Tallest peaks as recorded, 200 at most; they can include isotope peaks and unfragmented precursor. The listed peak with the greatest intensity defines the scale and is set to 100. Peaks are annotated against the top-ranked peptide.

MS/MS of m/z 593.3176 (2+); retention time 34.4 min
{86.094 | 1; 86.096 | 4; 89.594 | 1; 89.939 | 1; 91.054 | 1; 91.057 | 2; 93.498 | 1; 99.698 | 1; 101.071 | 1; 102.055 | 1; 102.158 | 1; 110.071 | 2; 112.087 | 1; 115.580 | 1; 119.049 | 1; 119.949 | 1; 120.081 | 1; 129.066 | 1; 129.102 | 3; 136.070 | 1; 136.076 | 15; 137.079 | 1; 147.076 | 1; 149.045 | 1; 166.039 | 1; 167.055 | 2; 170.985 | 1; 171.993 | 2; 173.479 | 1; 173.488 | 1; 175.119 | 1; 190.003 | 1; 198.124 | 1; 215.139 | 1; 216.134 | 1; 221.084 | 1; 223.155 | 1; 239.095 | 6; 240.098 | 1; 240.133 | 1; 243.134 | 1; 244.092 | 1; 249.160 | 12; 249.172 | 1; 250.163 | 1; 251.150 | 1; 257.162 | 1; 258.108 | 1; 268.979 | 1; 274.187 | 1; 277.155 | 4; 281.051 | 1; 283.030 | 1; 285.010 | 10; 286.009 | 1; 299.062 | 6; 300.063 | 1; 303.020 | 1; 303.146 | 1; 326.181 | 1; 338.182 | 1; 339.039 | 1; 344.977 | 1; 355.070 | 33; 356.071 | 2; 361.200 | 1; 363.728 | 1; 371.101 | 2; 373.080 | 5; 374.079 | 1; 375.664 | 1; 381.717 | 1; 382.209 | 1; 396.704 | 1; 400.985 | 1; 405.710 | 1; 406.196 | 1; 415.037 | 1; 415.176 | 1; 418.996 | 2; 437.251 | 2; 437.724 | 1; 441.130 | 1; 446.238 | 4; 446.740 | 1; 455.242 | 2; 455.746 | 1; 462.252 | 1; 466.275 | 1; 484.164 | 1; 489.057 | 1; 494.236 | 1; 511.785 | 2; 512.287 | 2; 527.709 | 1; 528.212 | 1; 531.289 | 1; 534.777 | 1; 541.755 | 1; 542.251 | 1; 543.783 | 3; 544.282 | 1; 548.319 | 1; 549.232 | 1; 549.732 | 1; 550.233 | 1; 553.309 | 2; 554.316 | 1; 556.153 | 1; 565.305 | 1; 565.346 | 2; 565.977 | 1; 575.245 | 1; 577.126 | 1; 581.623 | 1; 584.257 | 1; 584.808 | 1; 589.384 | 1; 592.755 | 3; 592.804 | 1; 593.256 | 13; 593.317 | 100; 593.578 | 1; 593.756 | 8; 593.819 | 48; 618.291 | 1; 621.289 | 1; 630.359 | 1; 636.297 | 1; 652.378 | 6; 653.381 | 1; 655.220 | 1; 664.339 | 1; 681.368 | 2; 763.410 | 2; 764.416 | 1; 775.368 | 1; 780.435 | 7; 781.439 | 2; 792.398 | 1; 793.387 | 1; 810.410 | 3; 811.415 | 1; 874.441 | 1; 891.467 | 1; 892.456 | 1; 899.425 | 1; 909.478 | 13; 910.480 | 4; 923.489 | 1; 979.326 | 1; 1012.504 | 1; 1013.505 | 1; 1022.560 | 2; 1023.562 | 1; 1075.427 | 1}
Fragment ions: 86.10 -> immonium L/I, 101.07 -> immonium Q, 102.06 -> immonium E, 112.09 -> immonium R-NH3, 136.08 -> immonium Y, 137.08 -> immonium Y iso1, 249.16 -> a(2), 250.16 -> a(2) iso1, 257.16 -> y(2)-NH3, 274.19 -> y(2), 277.16 -> b(2), 381.72 -> y(6)-H2O^2, 382.21 -> y(6)-NH3^2, 406.20 -> b(3), 437.25 -> y(3), 446.24 -> y(7)-H2O^2, 446.74 -> y(7)-H2O^2 iso1, 455.24 -> y(7)^2, 455.75 -> y(7)^2 iso1, 511.79 -> y(8)^2, 512.29 -> y(8)^2 iso1, 534.78 -> b(8)^2, 548.32 -> y(4)-NH3, 565.35 -> y(4), 584.81 -> p-NH3^2, 593.32 -> p^2, 593.82 -> p^2 iso1, 621.29 -> b(5), 652.38 -> y(5), 653.38 -> y(5) iso1, 763.41 -> y(6)-NH3, 764.42 -> y(6)-NH3 iso1, 780.44 -> y(6), 781.44 -> y(6) iso1, 891.47 -> y(7)-H2O, 892.46 -> y(7)-NH3, 909.48 -> y(7), 910.48 -> y(7) iso1, 1022.56 -> y(8), 1023.56 -> y(8) iso1
First choice: YLEQSKYRV (secure)
Modifications: none
Formula: C54H84N14O16
Theoretical neutral mass: 1184.6190 Da
Share of listed intensity explained: 60%
Bonds covered: 8 of 8
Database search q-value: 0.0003
Residues the ladder does not order: none

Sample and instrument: The biological material was derived from Homo sapiens. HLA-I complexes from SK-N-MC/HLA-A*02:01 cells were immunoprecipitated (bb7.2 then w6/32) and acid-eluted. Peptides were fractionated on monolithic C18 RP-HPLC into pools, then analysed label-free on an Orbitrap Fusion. Proteolytic digestion was not part of the sample preparation. Fragment spectra were generated by HCD and measured on Orbitrap Fusion.